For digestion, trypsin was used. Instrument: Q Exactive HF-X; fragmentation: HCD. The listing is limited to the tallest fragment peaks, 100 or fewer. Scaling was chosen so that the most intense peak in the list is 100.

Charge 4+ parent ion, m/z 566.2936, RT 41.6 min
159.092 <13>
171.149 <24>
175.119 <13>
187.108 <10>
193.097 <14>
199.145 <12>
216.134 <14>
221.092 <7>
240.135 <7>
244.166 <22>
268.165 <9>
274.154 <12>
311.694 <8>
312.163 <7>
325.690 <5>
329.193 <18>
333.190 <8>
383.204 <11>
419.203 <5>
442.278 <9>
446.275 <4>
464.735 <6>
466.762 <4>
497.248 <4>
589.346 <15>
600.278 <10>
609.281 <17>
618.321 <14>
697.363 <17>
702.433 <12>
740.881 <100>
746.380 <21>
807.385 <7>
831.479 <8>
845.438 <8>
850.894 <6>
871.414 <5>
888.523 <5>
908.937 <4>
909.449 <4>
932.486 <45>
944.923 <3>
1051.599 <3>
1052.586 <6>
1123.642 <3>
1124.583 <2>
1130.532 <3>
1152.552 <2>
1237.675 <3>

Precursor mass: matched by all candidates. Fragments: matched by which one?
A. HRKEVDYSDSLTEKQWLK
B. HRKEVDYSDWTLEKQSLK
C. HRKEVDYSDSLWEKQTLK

The answer is A. Matched b and y ions stand at 10 for A, 4 for B and 6 for C.

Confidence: near certain
Fragment assignments: y12-NH3++ = 740.881, b10++ = 609.281, imm(W) = 159.092, y5 = 702.433, b6++ = 383.204, b10-H2O++ = 600.278, y6 = 831.479, b7++ = 464.735, b5++ = 325.690, y7++ = 466.762, y3 = 446.275, b15++ = 908.937, b9 = 1130.532